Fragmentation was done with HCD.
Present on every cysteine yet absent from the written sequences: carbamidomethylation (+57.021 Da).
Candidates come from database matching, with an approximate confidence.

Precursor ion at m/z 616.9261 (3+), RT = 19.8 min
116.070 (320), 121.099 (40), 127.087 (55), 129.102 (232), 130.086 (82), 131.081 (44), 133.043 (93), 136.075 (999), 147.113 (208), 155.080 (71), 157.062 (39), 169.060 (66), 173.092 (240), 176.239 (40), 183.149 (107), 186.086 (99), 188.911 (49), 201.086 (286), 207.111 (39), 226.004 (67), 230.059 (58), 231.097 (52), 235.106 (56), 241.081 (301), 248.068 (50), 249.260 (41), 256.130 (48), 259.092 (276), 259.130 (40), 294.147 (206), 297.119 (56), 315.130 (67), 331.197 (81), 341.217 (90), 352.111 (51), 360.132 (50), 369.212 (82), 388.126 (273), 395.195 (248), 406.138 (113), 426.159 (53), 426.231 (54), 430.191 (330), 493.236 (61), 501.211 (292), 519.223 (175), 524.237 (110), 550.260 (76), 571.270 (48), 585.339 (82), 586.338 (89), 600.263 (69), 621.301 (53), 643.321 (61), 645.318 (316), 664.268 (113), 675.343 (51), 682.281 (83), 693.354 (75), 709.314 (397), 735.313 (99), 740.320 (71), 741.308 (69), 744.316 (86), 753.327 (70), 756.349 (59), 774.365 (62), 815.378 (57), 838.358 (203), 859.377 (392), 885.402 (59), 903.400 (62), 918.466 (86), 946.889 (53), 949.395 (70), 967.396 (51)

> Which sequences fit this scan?
CSGTIYAEEEGQETM[Oxidation]K (0.99)

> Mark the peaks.
y1-H2O (129.102), y1-NH3 (130.086), a1 (133.043), Y immonium (136.075), y1 (147.113), int AE-CO (173.092), int GQ (186.086), int AE (201.086), int YA-CO (207.111), b2-H2O (230.059), int ET (231.097), int YA (235.106), int EE-H2O (241.081), b2 (248.068), int EE (259.092), y2 (294.147), int EGQ-H2O (297.119), int EGQ (315.130), y3-CH4SO (331.197), b4-H2O (388.126), y3 (395.195), b4 (406.138), b5-H2O (501.211), b5 (519.223), y4 (524.237), y6-CH4SO (645.318), b6-H2O (664.268), b6 (682.281), y6 (709.314), b7-H2O (735.313), b7 (753.327), y7-CH4SO (774.365), y7 (838.358), y8-CH4SO (903.400), y8-H2O (949.395), y8 (967.396)

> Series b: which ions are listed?
b2, b4, b5, b6 and b7.

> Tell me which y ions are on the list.
y1, y2, y3, y4, y6, y7 and y8.